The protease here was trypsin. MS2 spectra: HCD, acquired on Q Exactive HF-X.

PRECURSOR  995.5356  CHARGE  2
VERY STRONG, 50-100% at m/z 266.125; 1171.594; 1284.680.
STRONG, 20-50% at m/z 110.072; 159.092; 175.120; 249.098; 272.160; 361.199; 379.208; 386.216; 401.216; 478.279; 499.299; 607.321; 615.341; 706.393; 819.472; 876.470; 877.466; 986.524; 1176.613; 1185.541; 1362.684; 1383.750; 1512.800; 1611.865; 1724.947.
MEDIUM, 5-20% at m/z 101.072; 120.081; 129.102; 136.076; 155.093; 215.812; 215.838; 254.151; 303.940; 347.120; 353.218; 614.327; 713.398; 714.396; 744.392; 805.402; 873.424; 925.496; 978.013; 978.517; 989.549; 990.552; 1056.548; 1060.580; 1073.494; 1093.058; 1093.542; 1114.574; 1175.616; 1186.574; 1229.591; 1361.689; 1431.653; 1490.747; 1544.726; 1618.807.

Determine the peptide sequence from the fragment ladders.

Since the precursor at m/z 995.5356 has charge 2+, its neutral mass is 1989.057 Da.

y ions read from the C-terminal end; the starting point is water plus a proton (19.018):
y1 175.120: +156.102 = R
y3 401.216: +226.096 = a gap, perhaps E + P
y5 615.341: +214.125 = a gap, perhaps L/I + T
y6 744.392: +129.051 = E
y7 873.424: +129.032 = E
y8 986.524: +113.100 = L/I
y9 1114.574: +128.050 = Q
y10 1171.594: +57.020 = G
y11 1284.680: +113.086 = L/I
y12 1383.750: +99.070 = V
y13 1512.800: +129.050 = E
y14 1611.865: +99.065 = V
y15 1724.947: +113.082 = L/I
How far from the last y ion to MH+? 265.12 = a gap, perhaps H + Q

b ions, from the N-terminus, starting at a proton (1.007):
b2 266.125: +265.118 = a gap, perhaps H + Q
b3 379.208: +113.083 = L/I
b4 478.279: +99.071 = V
b5 607.321: +129.042 = E
b6 706.393: +99.072 = V
b7 819.472: +113.079 = L/I

From these steps alone: [gap 265.118]LVEVLGQLEE[gap 214.125][gap 226.096]R. L is written for L/I.

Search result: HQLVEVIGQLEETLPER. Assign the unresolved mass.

HQ accounts for the 265.118 gap (calc. 265.117).
TL accounts for the 214.125 gap (calc. 214.132).
PE accounts for the 226.096 gap (calc. 226.095).
The whole peptide comes to 1989.053 Da, against 1989.057 measured.

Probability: 99%
Fragment assignments: {"101.07": "Q immonium", "110.07": "H immonium", "175.12": "y1", "249.10": "b2-NH3", "266.13": "b2", "361.20": "b3-H2O", "379.21": "b3", "401.22": "y3", "478.28": "b4", "607.32": "b5", "615.34": "y5", "706.39": "b6", "744.39": "y6", "819.47": "b7", "873.42": "y7", "986.52": "y8", "1114.57": "y9", "1171.59": "y10", "1284.68": "y11", "1383.75": "y12", "1512.80": "y13", "1611.87": "y14", "1724.95": "y15"}